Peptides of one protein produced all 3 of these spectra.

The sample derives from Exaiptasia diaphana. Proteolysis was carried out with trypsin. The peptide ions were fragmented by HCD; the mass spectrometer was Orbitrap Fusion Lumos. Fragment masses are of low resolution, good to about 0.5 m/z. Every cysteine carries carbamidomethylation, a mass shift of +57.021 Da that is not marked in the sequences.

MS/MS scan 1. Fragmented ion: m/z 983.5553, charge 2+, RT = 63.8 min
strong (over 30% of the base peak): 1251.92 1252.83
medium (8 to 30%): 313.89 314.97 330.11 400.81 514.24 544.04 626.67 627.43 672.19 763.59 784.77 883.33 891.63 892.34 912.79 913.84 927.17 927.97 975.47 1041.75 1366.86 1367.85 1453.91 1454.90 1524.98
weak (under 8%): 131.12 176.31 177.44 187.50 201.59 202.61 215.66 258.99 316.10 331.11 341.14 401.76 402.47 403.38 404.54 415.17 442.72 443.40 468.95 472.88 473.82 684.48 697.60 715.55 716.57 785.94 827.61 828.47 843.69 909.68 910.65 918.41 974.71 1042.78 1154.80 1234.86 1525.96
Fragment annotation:
| m/z | ion |
|---|---|
| 784.77 | y7 |
| 912.79 | y8 |
| 1041.75 | y9 |
| 1154.80 | y10 |
| 1251.92 | y11 |
| 626.67 | y11++ |
| 1366.86 | y12 |
| 1453.91 | y13 |
| 1524.98 | y14 |
| 827.61 | y15++ |
| 891.63 | y16++ |
| 927.17 | y17++ |
| 715.55 | b7 |
| 1234.86 | y11-NH3 |
| 974.71 | p-H2O++ |
| 975.47 | p-NH3++ |
| 716.57 | b7 iso1 |
| 785.94 | y7 iso1 |
| 913.84 | y8 iso1 |
| 1042.78 | y9 iso1 |
| 1252.83 | y11 iso1 |
| 1367.85 | y12 iso1 |
| 1454.90 | y13 iso1 |
| 1525.96 | y14 iso1 |
Shortlist: {"IAQEASDPLEKLQAALLR": "very strong, 99%"}

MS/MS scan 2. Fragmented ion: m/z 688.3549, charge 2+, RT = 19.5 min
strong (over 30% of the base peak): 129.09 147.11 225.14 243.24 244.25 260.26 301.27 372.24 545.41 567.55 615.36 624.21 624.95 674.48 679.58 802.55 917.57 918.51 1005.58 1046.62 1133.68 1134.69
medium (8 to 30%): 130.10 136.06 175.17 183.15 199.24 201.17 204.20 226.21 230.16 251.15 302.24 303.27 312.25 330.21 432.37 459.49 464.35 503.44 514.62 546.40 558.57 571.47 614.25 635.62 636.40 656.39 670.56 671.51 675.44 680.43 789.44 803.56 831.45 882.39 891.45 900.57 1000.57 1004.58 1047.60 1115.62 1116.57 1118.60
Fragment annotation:
| m/z | ion |
|---|---|
| 147.11 | y1 |
| 303.27 | y2 |
| 432.37 | y3 |
| 545.41 | y4 |
| 674.48 | y5 |
| 802.55 | y6 |
| 917.57 | y7 |
| 459.49 | y7++ |
| 1046.62 | y8 |
| 1133.68 | y9 |
| 567.55 | y9++ |
| 624.21 | y10++ |
| 243.24 | b2 |
| 330.21 | b3 |
| 831.45 | b7 |
| 129.09 | y1-H2O |
| 656.39 | y5-H2O |
| 900.57 | y7-NH3 |
| 1115.62 | y9-H2O |
| 1116.57 | y9-NH3 |
| 225.14 | b2-H2O |
| 312.25 | b3-H2O |
| 679.58 | p-H2O++ |
| 675.44 | y5 iso1 |
| 803.56 | y6 iso1 |
| 918.51 | y7 iso1 |
| 1047.60 | y8 iso1 |
| 1134.69 | y9 iso1 |
Shortlist: {"(ac)-SISEDKELERK": "very strong, 99%"}

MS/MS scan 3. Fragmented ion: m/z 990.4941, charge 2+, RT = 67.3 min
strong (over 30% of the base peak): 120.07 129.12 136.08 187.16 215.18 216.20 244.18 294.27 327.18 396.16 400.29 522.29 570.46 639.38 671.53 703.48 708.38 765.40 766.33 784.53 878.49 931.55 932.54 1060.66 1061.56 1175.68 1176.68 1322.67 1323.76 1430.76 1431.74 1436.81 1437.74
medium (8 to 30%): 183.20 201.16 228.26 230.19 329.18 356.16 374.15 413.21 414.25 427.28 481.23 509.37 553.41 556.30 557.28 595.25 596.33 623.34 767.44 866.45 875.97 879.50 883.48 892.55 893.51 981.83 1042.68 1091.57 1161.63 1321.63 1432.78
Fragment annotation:
| m/z | ion |
|---|---|
| 244.18 | y2 |
| 400.29 | y3 |
| 570.46 | y5 |
| 671.53 | y6 |
| 784.53 | y7 |
| 931.55 | y8 |
| 1060.66 | y9 |
| 1175.68 | y10 |
| 1322.67 | y11 |
| 1436.81 | y12 |
| 875.97 | y16++ |
| 230.19 | b2 |
| 129.12 | y1-H2O |
| 553.41 | y5-NH3 |
| 1042.68 | y9-H2O |
| 327.18 | b4-NH3 |
| 413.21 | b5-H2O |
| 981.83 | p-H2O++ |
| 120.07 | imm(F) |
| 932.54 | y8 iso1 |
| 1061.56 | y9 iso1 |
| 1176.68 | y10 iso1 |
| 1323.76 | y11 iso1 |
| 1437.74 | y12 iso1 |
Shortlist: {"DNGGSLNFDEFLTGLRPK": "very strong, 99%"}

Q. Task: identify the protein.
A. EF-hand domain-containing protein (A0A913X2K3).

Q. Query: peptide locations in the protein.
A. SISEDKELERK (2-12), IAQEASDPLEKLQAALLR (16-33), DNGGSLNFDEFLTGLRPK (88-105).

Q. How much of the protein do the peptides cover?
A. 47/206 residues (23%).